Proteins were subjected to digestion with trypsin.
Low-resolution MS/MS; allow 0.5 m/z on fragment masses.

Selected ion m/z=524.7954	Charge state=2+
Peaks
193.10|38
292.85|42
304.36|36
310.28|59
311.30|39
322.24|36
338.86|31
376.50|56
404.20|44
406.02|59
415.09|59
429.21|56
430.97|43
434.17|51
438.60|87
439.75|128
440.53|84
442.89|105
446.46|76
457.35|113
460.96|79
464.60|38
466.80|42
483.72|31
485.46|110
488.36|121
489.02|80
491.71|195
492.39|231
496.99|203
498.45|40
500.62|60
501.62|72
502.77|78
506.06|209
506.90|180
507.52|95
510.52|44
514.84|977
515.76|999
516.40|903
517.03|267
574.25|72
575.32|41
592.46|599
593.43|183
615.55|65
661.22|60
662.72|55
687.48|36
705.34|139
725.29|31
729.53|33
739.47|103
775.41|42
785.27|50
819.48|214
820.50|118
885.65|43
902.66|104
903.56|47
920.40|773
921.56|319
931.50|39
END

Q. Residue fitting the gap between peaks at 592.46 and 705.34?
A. Measured gap 112.88 versus residue mass 113.08: a match to leucine or isoleucine (L/I).

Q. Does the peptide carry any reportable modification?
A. Modifications to report: none.

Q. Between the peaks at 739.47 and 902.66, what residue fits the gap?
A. The spacing comes out at 163.19. That corresponds to tyrosine (Y), residue mass 163.06.

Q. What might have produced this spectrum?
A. KTNLPGQYK [99%]

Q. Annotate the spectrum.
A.
- 515.76: p-H2O++
- 920.40: y8+
- 592.46: y5+
- 921.56: y8+ iso1
- 819.48: y7+
- 705.34: y6+
- 820.50: y7+ iso1
- 457.35: b4+
- 902.66: b8+
- 739.47: b7+
- 310.28: y2+
- 885.65: b8-NH3+

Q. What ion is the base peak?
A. The m/z 515.76 peak is p-H2O++, meaning the whole peptide after loss of water.